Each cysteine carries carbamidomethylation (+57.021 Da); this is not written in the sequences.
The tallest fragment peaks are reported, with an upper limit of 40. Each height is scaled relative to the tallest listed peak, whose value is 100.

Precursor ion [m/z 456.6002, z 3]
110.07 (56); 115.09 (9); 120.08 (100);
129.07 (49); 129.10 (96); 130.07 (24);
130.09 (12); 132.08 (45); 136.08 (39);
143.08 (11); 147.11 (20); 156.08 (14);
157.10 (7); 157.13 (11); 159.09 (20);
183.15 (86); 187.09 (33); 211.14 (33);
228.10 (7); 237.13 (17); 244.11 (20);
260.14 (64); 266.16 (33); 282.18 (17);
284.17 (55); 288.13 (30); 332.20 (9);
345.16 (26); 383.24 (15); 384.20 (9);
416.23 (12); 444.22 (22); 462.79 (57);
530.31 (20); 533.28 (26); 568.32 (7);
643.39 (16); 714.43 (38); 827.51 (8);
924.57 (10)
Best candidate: TWGVPIALFVHK
Estimated probability: 99%
Elemental formula: C68H102N16O14 | Monoisotopic mass: 1366.7761 Da | Error: +1.9 ppm | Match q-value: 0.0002 | From protein: Isoleucine--tRNA ligase (ileS, A0AAW4AUH7) | Location: 477-488 | Species: Vibrio anguillarum | Residues the ladder does not order: T1-W2
Ions assigned: 120.08: immonium F, 129.10: y1-H2O, 183.15: int(PI-CO), 260.14: a2, 462.79: y8++, 110.07: immonium H, 284.17: y2, 714.43: y6, 211.14: int(PI), 266.16: y2-H2O, 288.13: b2, 345.16: b3, 444.22: b4, 530.31: y4, 244.11: int(WG), 147.11: y1, 159.09: immonium W, 282.18: int(PIA), 237.13: int(VH), 643.39: y5, 383.24: y3, 130.09: y1-NH3, 416.23: a4, 924.57: y8, 332.20: int(ALF), 384.20: int(FVH), 827.51: y7, 157.10: int(GV)

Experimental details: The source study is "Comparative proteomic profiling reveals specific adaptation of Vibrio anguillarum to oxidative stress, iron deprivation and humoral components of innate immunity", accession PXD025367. The sample was obtained from Vibrio anguillarum. The study examines how the fish pathogen Vibrio anguillarum adapts its proteome to conditions mimicking vibriosis: growth phase, oxidative stress, iron limitation and exposure to salmon serum (complement). Cell pellets and secretomes were profiled by label-free proteomics. enzyme=trypsin. MS2 spectra: HCD, acquired on Q Exactive.